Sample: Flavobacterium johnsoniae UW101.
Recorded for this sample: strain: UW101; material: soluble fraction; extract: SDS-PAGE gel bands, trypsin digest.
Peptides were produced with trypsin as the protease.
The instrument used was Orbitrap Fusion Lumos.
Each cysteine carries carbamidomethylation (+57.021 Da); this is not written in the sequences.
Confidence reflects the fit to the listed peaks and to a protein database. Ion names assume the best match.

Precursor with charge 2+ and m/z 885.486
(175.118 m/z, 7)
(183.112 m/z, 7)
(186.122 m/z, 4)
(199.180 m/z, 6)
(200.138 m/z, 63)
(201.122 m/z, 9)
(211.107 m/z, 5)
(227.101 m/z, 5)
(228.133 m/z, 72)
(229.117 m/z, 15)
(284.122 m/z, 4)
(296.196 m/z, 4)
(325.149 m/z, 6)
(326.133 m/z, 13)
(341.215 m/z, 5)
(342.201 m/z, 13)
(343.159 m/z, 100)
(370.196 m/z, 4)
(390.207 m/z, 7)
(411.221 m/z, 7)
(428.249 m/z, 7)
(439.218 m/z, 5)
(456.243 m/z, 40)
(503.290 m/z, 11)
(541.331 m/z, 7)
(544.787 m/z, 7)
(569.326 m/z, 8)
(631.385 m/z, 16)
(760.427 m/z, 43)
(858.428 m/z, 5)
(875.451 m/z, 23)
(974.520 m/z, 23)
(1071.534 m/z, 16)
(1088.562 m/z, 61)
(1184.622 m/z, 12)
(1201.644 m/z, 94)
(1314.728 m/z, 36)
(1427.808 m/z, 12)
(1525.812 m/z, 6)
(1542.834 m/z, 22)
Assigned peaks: y1 at 175.12, a2 at 200.14, int ID-CO at 201.12, b2-NH3 at 211.11, b2 at 228.13, int ID at 229.12, b3-H2O at 325.15, b3-NH3 at 326.13, int IIN at 341.22, int IDL at 342.20, b3 at 343.16, y3 at 390.21, a4 at 428.25, b4-NH3 at 439.22, b4 at 456.24, y4 at 503.29, a5 at 541.33, y9²⁺ at 544.79, b5 at 569.33, y5 at 631.39, y6 at 760.43, y7-NH3 at 858.43, y7 at 875.45, y8 at 974.52, y9-NH3 at 1071.53, y9 at 1088.56, y10-NH3 at 1184.62, y10 at 1201.64, y11 at 1314.73, y12 at 1427.81, y13-NH3 at 1525.81, y13 at 1542.83
ID: NIDLIINVDEKLNTR
Reliability: very high, 99%
PTMs: none | Theoretical neutral mass: 1768.9683 Da | Bonds covered: 12 of 14 | Protein match: histidine kinase (Fjoh_0637, A5FM98)